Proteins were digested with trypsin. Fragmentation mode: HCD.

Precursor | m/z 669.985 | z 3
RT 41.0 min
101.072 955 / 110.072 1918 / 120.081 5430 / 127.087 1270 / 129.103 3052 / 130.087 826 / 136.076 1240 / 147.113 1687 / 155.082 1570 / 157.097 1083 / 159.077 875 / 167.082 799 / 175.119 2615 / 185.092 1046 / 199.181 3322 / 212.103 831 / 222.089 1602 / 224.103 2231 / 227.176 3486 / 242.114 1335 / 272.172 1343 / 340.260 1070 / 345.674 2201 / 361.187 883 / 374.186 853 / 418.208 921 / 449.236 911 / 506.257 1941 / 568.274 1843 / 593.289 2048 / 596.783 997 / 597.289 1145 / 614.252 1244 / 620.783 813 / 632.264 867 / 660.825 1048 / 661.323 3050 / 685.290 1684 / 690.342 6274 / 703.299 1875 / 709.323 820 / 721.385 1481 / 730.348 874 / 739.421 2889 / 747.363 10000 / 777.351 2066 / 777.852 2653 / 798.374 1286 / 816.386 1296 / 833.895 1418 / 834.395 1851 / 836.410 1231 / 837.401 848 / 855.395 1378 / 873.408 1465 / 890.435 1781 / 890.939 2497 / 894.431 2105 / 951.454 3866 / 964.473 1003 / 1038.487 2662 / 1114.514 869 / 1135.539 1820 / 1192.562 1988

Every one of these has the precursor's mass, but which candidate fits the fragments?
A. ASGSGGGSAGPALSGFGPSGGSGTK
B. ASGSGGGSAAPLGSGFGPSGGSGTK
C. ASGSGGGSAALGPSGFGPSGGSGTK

ASGSGGGSAALGPSGFGPSGGSGTK, candidate C. How many b and y ions does each candidate match? 14 for A, 15 for B and 21 for C.

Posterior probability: 0.99
Interpreted peaks: 120.081 immonium F, 127.087 internal-GP-CO, 129.103 y1-H2O, 130.087 y1-NH3, 147.113 y1, 155.082 internal-GP, 157.097 internal-PS-CO, 159.077 b2, 167.082 internal-PS-H2O, 185.092 internal-PS, 224.103 internal-GPS-H2O, 242.114 internal-GPS, 345.674 y8(2+), 374.186 y9(2+), 449.236 y5, 506.257 y6, 568.274 y13(2+), 593.289 y7, 596.783 y14(2+), 597.289 y14(2+)+i, 614.252 b9-H2O, 632.264 b9, 685.290 b10-H2O, 690.342 y8, 703.299 b10, 747.363 y9, 798.374 b11-H2O, 816.386 b11, 855.395 b12-H2O, 873.408 b12, 894.431 y10, 951.454 y11, 1038.487 y12, 1114.514 b15, 1135.539 y13, 1192.562 y14